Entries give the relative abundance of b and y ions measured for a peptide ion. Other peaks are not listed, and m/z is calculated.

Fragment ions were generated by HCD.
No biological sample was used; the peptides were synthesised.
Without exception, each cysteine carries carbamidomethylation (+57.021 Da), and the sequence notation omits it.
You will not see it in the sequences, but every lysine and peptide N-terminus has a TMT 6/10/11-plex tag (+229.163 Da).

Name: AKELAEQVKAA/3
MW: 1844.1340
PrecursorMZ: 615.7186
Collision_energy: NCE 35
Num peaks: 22
301.207 10 b1
329.736 7 b2(2+)
394.258 71 b3(2+)
450.800 53 b4(2+)
486.318 49 b5(2+)
518.350 55 y3
550.839 66 b6(2+)
614.869 100 b7(2+)
617.418 32 y4
664.403 32 b8(2+)
745.477 25 y5
772.974 11 y10(2+)
787.508 7 b3
874.520 23 y6
900.592 5 b4
945.557 20 y7
971.629 5 b5
1058.641 9 y8
1100.672 9 b6
1187.683 4 y9
1228.730 6 b7
1327.799 4 b8

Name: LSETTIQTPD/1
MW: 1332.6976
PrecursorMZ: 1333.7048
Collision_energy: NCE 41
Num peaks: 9
231.098 17 y2
332.145 2 y3
343.254 66 b1
430.286 49 b2
559.329 100 b3
660.377 93 b4
761.424 84 b5
874.508 17 b6
1002.567 10 b7

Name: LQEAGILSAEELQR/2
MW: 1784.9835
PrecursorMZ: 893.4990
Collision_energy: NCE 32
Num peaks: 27
175.119 67 y1
303.178 10 y2
343.254 100 b1
416.262 45 y3
471.313 60 b2
473.254 2 y8(2+)
545.304 44 y4
600.355 70 b3
671.393 39 b4
674.347 7 y5
728.414 43 b5
745.384 11 y6
832.416 28 y7
841.498 60 b6
945.500 30 y8
954.582 37 b7
1041.614 15 b8
1058.584 7 y9
1112.651 8 b9
1115.605 31 y10
1186.643 38 y11
1241.694 17 b10
1315.685 23 y12
1370.736 19 b11
1443.744 32 y13
1483.821 8 b12
1611.879 9 b13

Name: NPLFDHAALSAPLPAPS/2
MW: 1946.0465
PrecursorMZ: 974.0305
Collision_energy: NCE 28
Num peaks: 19
203.103 75 y2
371.193 73 y4
548.293 25 b8(2+)
581.329 42 y6
604.835 23 b9(2+)
648.351 25 b10(2+)
652.366 14 y7
683.869 37 b11(2+)
732.396 31 b12(2+)
788.938 94 b13(2+)
816.445 15 b5
837.464 15 b14(2+)
872.983 100 b15(2+)
1024.541 9 b7
1095.578 16 b8
1208.662 25 b9
1295.695 13 b10
1366.732 31 b11
1576.869 31 b13

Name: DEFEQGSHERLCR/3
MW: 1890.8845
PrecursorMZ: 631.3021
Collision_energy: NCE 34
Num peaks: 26
175.119 76 y1
302.671 65 y4(2+)
335.150 11 y2
345.197 38 b1
367.192 9 y5(2+)
435.722 16 y6(2+)
448.234 20 y3
474.240 40 b2
479.238 9 y7(2+)
507.749 9 y8(2+)
571.778 100 y9(2+)
580.265 9 b8(2+)
604.335 8 y4
621.308 48 b3
636.299 8 y10(2+)
644.786 12 b9(2+)
709.833 31 y11(2+)
722.836 16 b10(2+)
750.351 55 b4
774.355 49 y12(2+)
779.378 6 b11(2+)
859.394 33 b12(2+)
878.409 9 b5
935.431 6 b6
1022.463 10 b7
1288.564 5 b9

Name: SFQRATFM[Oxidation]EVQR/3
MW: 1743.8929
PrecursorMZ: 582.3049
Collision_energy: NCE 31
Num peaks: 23
175.119 100 y1
303.178 7 y2
317.202 9 b1
374.719 48 b4(2+)
402.246 44 y3
410.237 8 b5(2+)
413.200 6 y6(2+)
460.761 8 b6(2+)
463.724 2 y7(2+)
464.271 21 b2
531.289 22 y4
534.295 19 b7(2+)
577.293 65 y9(2+)
592.329 17 b3
607.813 15 b8(2+)
672.334 64 b9(2+)
678.324 16 y5
714.856 5 y11(2+)
721.869 36 b10(2+)
785.898 43 b11(2+)
825.392 11 y6
926.440 13 y7
997.477 11 y8

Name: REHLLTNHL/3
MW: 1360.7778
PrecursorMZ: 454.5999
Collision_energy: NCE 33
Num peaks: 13
132.102 4 y1
258.161 2 b2(2+)
269.161 7 y2
326.690 3 b3(2+)
383.232 4 b4(2+)
439.774 8 b5(2+)
484.251 1 y4
490.298 12 b6(2+)
547.319 100 b7(2+)
597.336 2 y5
615.849 6 b8(2+)
652.373 1 b3
1093.632 1 b7

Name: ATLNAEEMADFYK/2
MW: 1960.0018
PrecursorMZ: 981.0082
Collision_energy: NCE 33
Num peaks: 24
301.207 46 b1
376.276 61 y1
402.255 45 b2
515.339 38 b3
539.339 32 y2
629.382 42 b4
686.407 100 y3
700.419 25 b5
801.434 30 y4
829.462 32 b6
872.472 24 y5
958.504 40 b7
1003.512 26 y6
1089.545 17 b8
1132.555 18 y7
1160.582 12 b9
1261.597 12 y8
1275.609 41 b10
1332.634 11 y9
1422.677 10 b11
1446.677 13 y10
1559.761 6 y11
1585.741 6 b12
1660.809 7 y12

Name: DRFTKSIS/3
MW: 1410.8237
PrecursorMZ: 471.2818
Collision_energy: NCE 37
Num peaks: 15
106.050 34 y1
219.134 19 y2
251.153 100 b2(2+)
324.687 9 b3(2+)
345.197 75 b1
375.211 9 b4(2+)
456.274 28 y6(2+)
501.298 19 b2
534.324 87 y7(2+)
553.840 28 b5(2+)
597.356 50 b6(2+)
663.424 34 y4
749.414 31 b4
764.472 25 y5
911.540 25 y6

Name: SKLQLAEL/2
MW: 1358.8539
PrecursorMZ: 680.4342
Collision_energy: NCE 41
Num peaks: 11
132.102 3 y1
317.202 6 b1
458.305 100 b4(2+)
514.847 31 b5(2+)
550.366 17 b6(2+)
614.887 6 b7(2+)
674.460 5 b2
787.544 4 b3
915.603 7 b4
1028.687 1 b5
1043.666 1 y7

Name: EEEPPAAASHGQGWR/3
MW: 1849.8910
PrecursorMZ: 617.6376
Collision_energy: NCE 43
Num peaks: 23
175.119 13 y1
359.213 14 b1
361.198 2 y2
370.683 13 y6(2+)
414.199 3 y7(2+)
418.220 6 y3
485.236 1 y9(2+)
488.255 35 b2
546.278 4 y4
603.300 32 y5
617.298 100 b3
617.807 2 y12(2+)
714.351 18 b4
740.359 9 y6
811.404 1 b5
827.391 9 y7
882.441 7 b6
898.428 6 y8
953.478 3 b7
969.465 5 y9
1024.515 1 b8
1040.502 4 y10
1137.555 4 y11